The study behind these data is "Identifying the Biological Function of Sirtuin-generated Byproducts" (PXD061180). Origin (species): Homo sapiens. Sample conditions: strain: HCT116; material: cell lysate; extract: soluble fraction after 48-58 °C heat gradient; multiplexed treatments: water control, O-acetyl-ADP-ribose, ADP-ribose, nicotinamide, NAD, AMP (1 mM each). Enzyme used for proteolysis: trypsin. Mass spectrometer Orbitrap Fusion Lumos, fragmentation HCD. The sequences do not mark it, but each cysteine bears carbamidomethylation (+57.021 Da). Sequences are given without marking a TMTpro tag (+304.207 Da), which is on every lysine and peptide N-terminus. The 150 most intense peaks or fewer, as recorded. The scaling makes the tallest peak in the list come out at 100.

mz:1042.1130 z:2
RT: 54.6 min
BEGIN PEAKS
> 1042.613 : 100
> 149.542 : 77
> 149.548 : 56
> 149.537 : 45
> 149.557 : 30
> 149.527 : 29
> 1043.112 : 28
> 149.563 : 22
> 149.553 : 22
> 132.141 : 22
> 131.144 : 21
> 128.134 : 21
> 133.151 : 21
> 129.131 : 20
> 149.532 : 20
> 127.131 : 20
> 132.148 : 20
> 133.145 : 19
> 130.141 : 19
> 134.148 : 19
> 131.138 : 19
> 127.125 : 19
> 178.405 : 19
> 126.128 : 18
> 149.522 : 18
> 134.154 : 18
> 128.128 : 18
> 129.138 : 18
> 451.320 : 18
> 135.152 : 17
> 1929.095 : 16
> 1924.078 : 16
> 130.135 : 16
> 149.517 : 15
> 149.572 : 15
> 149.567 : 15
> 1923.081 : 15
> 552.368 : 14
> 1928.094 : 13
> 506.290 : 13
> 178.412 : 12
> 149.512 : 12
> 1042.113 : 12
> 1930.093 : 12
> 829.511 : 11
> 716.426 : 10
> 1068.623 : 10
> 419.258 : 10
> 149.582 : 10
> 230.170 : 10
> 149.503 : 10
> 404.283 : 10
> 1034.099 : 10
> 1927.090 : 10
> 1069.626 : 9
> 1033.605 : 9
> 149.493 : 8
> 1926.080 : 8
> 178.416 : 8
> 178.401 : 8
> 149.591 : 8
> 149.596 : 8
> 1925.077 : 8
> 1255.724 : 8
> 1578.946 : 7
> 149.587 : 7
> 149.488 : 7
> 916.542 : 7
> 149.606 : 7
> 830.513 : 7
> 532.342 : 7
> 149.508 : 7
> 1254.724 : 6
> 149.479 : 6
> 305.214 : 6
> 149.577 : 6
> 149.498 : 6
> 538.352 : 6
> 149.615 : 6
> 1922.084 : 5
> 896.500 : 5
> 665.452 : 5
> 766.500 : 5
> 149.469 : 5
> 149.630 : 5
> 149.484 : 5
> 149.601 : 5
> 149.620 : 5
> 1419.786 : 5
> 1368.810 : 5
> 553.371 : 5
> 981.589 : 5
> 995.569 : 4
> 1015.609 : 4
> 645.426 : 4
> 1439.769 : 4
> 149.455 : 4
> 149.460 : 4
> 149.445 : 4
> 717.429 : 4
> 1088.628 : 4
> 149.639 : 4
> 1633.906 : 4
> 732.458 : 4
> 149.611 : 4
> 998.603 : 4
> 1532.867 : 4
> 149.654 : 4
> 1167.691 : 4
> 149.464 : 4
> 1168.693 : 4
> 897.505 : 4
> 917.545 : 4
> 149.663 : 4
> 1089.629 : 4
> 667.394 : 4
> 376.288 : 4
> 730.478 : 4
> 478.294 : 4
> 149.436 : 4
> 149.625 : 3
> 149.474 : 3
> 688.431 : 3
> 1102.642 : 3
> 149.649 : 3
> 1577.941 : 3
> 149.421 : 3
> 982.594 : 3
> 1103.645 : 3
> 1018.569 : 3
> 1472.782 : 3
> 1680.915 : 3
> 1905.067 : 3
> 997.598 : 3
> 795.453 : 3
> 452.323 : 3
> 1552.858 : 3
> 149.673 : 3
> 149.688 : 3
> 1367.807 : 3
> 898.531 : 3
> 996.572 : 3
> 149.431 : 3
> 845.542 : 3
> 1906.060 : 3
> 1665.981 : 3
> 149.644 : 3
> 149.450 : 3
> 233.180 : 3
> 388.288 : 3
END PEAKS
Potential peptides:
#1 NSPLLSVSSQTITK (very high, 99%)
Modified residues: only the fixed ones | Monoisotopic mass: 2082.2182 Da | Matched intensity: 38% | Backbone bonds with an ion: 11 of 13 | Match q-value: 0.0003 | Source protein: RING finger protein 214 (RNF214, Q8ND24) | Protein positions: 46-59
Fragment ions: 132.141 [tag reporter], 131.144 [tag reporter], 128.134 [tag reporter], 133.151 [tag reporter], 129.131 [tag reporter], 127.131 [tag reporter], 132.148 [tag reporter], 133.145 [tag reporter], 130.141 [tag reporter], 134.148 [tag reporter], 131.138 [tag reporter], 127.125 [tag reporter], 126.128 [tag reporter], 134.154 [tag reporter], 128.128 [tag reporter], 129.138 [tag reporter], 451.320 [y1], 135.152 [tag reporter], 130.135 [tag reporter], 552.368 [y2], 506.290 [b2], 1042.113 [parent^2], 829.511 [b5], 716.426 [b4], 1068.623 [y7], 419.258 [b1], 1034.099 [parent-NH3^2 iso1], 1069.626 [y7 iso1], 1033.605 [parent-NH3^2], 1255.724 [y9 iso1], 916.542 [b6], 830.513 [b5 iso1], 1254.724 [y9], 305.214 [whole tag], 665.452 [y3], 766.500 [y4], 1368.810 [y10 iso1], 553.371 [y2 iso1], 981.589 [y6], 1015.609 [b7], 717.429 [b4 iso1], 998.603 [b7-H2O iso1], 1167.691 [y8], 1168.693 [y8 iso1], 917.545 [b6 iso1], 478.294 [a2], 688.431 [a4], 1102.642 [b8], 1577.941 [y12], 982.594 [y6 iso1], 1103.645 [b8 iso1], 997.598 [b7-H2O], 452.323 [y1 iso1], 1367.807 [y10], 898.531 [b6-H2O]